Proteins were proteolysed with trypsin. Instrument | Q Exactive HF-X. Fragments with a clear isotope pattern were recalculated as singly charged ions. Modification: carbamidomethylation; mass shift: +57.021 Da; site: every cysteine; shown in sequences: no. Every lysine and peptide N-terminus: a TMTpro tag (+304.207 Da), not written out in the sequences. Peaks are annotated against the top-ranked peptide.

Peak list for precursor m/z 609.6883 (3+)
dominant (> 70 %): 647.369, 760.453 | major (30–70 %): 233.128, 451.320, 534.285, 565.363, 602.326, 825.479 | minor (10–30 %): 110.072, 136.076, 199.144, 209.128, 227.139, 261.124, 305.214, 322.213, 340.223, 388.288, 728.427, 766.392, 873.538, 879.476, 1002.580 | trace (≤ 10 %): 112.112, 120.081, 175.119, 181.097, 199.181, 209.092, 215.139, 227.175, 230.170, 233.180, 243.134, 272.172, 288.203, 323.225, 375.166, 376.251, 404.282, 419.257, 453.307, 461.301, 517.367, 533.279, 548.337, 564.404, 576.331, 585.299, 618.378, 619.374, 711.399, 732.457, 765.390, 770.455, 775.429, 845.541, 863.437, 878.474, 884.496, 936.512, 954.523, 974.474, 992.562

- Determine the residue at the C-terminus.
  Residue: lysine (K).

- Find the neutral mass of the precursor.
  Computed: 1826.043 Da. Method: (m/z − 1.00728) × 3.

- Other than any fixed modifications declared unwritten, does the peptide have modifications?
  No reportable modification.

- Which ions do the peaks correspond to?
  451.32 -> y1, 565.36 -> y2, 728.43 -> y3, 825.48 -> y4, 954.52 -> y5, 419.26 -> b1, 534.29 -> b2, 647.37 -> b3, 760.45 -> b4, 873.54 -> b5, 1002.58 -> b6, 548.34 -> y2-NH3, 711.40 -> y3-NH3, 936.51 -> y5-H2O, 619.37 -> a3, 732.46 -> a4, 845.54 -> a5, 199.18 -> int(LL-CO), 215.14 -> int(LE-CO), 227.18 -> int(LL), 233.13 -> int(PY-CO), 243.13 -> int(LE), 261.12 -> int(PY), 375.17 -> int(PYN), 136.08 -> imm Y, 305.21 -> intact tag

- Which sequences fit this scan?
  NDLLLEPYNK (secure)

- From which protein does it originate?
  Myosin-9 (MYH9, A0A9F2QYK1), residues 290 to 299.